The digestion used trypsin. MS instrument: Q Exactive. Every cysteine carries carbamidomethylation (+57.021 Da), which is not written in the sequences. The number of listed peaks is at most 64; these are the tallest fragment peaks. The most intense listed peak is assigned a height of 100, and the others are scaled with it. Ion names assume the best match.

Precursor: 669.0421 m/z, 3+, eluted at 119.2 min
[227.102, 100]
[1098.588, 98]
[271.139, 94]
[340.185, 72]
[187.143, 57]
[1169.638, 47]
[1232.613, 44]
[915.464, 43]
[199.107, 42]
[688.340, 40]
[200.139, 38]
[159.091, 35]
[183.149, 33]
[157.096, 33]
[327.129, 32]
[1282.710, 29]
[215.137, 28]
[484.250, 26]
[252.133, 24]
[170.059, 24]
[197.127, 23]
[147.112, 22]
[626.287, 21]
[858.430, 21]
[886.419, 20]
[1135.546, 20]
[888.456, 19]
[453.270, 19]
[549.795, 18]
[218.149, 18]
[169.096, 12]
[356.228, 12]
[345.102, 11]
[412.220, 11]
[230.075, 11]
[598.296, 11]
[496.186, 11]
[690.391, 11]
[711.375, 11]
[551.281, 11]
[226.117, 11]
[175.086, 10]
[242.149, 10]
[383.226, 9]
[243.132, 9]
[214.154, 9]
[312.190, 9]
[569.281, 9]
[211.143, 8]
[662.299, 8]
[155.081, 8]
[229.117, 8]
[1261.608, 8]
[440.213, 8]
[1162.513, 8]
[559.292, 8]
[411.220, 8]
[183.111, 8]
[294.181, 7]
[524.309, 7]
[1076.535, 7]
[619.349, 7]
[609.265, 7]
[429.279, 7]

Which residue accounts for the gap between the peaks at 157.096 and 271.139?
Between the peaks lies a gap of 114.043, matching asparagine (N), for which the residue mass is 114.043.

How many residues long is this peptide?
Residues: 19.

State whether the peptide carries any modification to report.
The answer is no.

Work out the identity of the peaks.
1098.588 -> y10 | 271.139 -> b3 | 340.185 -> int(IPE) | 1169.638 -> y11 | 688.340 -> y6 | 157.096 -> b2 | 1282.710 -> y12 | 147.112 -> y1 | 888.456 -> y8 | 453.270 -> int(IPEI) | 549.795 -> y10^2 | 551.281 -> y5 | 383.226 -> int(APIT) | 312.190 -> int(PIT) | 294.181 -> int(PIT-H2O) | 524.309 -> int(PEIIA)

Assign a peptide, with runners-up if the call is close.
{"GVNIPEIIAPITVHAAFDK": "firm"}
Looks chimeric with: WPDNIFPGYGFNLHAEK (3+, m/z 668.99): 484.250 -> y4 | 626.287 -> b5 | 711.375 -> y6 | 915.464 -> y8 | 1135.546 -> y10